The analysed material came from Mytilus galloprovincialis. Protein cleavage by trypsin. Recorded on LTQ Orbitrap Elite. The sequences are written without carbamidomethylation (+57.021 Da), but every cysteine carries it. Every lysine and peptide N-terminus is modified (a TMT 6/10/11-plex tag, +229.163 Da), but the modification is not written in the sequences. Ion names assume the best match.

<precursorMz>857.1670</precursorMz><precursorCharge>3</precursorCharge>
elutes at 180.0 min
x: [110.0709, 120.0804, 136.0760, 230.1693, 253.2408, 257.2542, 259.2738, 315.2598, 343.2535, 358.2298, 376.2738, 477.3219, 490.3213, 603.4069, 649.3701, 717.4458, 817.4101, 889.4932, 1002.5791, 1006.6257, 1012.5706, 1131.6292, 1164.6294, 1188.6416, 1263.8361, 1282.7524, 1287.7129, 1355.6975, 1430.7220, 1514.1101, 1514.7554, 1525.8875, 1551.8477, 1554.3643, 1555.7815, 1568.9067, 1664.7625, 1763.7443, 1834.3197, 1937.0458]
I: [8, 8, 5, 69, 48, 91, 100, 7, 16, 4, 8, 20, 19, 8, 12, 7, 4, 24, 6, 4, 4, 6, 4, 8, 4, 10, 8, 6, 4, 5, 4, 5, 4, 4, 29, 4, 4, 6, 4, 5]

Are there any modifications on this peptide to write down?
None.

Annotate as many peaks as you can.
376.2738	y1 +K
477.3219	y2 +T
649.3701	y4 +GD
1006.6257	y5 +K
343.2535	b1 +L
490.3213	b2 +F
603.4069	b3 +L
717.4458	b4 +N
889.4932	b6 +GD
1002.5791	b7 +L
1131.6292	b8 +E
1188.6416	b9 +G
1287.7129	b10 +V
315.2598	a1
120.0804	F immonium
136.0760	Y immonium
230.1693	cleaved tag

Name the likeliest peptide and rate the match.
1. LFLNGDLEGVLYKGDTK: 0.99

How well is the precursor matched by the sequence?
Theory gives m/z 857.1663; the error is then +0.8 ppm.

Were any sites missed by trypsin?
Yes, 1: after K13.

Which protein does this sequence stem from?
Endoplasmic reticulum resident protein 29 (MGAL_10B002933, A0A8B6FHR2), residues 111 to 127.

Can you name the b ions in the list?
b1, b2, b3, b4, b6, b7, b8, b9 and b10.